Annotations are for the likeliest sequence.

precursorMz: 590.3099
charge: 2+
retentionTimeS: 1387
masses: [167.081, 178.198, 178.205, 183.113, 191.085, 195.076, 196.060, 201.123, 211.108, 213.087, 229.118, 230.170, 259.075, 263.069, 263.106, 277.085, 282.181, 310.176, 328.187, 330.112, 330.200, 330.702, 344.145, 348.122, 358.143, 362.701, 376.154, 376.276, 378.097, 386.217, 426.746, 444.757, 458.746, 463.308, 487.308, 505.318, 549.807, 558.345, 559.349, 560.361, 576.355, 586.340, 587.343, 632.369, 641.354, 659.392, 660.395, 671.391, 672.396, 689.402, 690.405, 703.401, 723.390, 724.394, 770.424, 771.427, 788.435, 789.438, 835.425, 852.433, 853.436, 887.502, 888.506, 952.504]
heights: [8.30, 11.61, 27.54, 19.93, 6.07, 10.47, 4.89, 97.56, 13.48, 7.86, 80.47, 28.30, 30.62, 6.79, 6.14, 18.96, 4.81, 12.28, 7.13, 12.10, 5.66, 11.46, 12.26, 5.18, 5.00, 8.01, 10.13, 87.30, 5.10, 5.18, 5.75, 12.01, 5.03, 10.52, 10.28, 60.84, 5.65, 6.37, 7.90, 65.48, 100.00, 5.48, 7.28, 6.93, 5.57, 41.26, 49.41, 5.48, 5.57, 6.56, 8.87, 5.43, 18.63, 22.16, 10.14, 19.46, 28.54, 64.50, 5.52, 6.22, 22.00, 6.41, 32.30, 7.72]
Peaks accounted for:
- 201.123: a2
- 211.108: b2-H2O
- 229.118: b2
- 230.170: whole tag
- 310.176: b3-H2O
- 328.187: b3
- 330.112: int. EM(ox)A-H2O
- 348.122: int. EM(ox)A
- 358.143: int. VEM(ox)-H2O
- 376.154: int. VEM(ox)
- 376.276: y1
- 487.308: y2-H2O
- 505.318: y2
- 558.345: y3-H2O
- 576.355: y3
- 659.392: y4-CH4SO
- 723.390: y4
- 788.435: y5-CH4SO
- 852.433: y5
- 887.502: y6-CH4SO
Interpretation: EVVEM(ox)AEK(tmt)
Chance of being right: 99%
Next best: nothing close
PTMs: oxidation on M5 and a TMT 6/10/11-plex tag on K8
Calculated monoisotopic mass: 1178.6056 Da
Matched intensity: 51%
Backbone bonds with an ion: 6 of 7
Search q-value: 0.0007
Protein: Phytanoyl-CoA dioxygenase, peroxisomal (Phyh, O35386)
Species: Mus musculus
Precursor neutral mass: 1178.605 Da
Order not fixed by the main ion series: E1-V2

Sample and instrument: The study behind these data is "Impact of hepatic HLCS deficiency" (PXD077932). Species of origin: Mus musculus. The sample: run type: fraction series; material: liver; genotype: Hlcs floxed; time: 24 h fasted; tmt mix: eGFP-injected control and iCre-injected Hlcs liver knockout; fraction: 22. Protein cleavage by trypsin. Instrument and fragmentation method: Orbitrap Fusion Lumos, HCD.